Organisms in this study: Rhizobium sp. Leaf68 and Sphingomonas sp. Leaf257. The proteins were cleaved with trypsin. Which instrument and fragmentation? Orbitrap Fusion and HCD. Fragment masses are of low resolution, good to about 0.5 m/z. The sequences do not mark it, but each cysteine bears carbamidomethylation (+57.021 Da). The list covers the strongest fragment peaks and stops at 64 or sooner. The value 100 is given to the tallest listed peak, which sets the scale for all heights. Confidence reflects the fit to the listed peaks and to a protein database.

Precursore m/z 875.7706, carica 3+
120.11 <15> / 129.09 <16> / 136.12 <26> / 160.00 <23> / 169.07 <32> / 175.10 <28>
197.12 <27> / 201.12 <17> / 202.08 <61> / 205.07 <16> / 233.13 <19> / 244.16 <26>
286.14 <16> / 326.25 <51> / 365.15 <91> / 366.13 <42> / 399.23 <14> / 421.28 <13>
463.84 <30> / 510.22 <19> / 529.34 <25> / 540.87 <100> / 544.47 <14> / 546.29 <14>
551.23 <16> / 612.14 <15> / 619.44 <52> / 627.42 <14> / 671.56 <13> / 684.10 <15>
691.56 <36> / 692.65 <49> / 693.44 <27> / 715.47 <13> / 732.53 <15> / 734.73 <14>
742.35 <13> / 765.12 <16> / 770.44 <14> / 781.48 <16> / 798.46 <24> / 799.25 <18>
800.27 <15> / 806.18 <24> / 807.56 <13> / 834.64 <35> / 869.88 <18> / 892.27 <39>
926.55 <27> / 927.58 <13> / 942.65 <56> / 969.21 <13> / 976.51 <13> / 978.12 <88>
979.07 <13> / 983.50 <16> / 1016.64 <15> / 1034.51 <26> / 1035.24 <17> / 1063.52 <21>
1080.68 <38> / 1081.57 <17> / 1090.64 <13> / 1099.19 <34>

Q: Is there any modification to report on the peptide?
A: No modifications to list.

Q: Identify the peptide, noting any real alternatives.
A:
  MTPVEIATDGACKGNPGPGGWGALIR: 99%

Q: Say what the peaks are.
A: 175.10 y1, 201.12 y3^2, 529.34 y5, 715.47 y6, 926.55 y9, 463.84 y9^2, 983.50 y10, 1080.68 y11, 540.87 y11^2, 770.44 y15^2, 806.18 y16^2, 834.64 y17^2, 892.27 y18^2, 942.65 y19^2, 978.12 y20^2, 1034.51 y21^2, 1099.19 y22^2, 233.13 b2, 742.35 b7, 1063.52 y11-17, 205.07 a2, 869.88 parent-18^3, 1081.57 y11 isotope

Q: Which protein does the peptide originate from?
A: Ribonuclease H (rnhA, A0A147J4W1, Sphingomonas sanguinis), residues 1 to 26.

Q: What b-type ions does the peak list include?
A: b2 and b7.